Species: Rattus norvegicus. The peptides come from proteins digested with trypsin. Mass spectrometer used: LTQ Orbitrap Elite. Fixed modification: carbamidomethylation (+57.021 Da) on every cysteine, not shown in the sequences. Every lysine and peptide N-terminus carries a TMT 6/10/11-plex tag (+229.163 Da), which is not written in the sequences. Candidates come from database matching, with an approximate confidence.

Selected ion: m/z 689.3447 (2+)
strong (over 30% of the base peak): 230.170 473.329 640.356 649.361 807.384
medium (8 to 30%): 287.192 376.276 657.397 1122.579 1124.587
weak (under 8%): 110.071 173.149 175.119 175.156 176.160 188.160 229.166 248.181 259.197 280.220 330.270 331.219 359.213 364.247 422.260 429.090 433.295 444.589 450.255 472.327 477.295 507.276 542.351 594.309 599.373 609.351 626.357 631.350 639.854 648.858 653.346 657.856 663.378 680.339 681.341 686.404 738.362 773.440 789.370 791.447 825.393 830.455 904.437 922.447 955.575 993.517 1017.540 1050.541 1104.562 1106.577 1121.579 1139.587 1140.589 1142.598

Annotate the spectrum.
376.276 y1 +K
473.329 y2 +P
287.192 b1 +G
450.255 b2 +Y
507.276 b3 +G
594.309 b4 +S
681.341 b5 +S
738.362 b6 +G
542.351 y3-H3PO4
599.373 y4-H3PO4
686.404 y5-H3PO4
773.440 y6-H3PO4
830.455 y7-H3PO4
993.517 y8-H3PO4
807.384 b7-H3PO4
904.437 b8-H3PO4
259.197 a1
422.260 a2
653.346 a5
640.356 p-H3PO4++
680.339 p-H2O++
230.170 whole tag

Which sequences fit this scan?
{"GYGSSGS[+79.9663]PK": "99%"}

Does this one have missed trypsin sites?
The peptide contains none.

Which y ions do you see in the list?
y1 and y2.

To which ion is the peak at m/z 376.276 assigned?
Peak at m/z 376.276, assigned y1: the last residue (K), charge 1+.

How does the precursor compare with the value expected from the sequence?
Against the calculated m/z of 689.3444, the error is +0.4 ppm.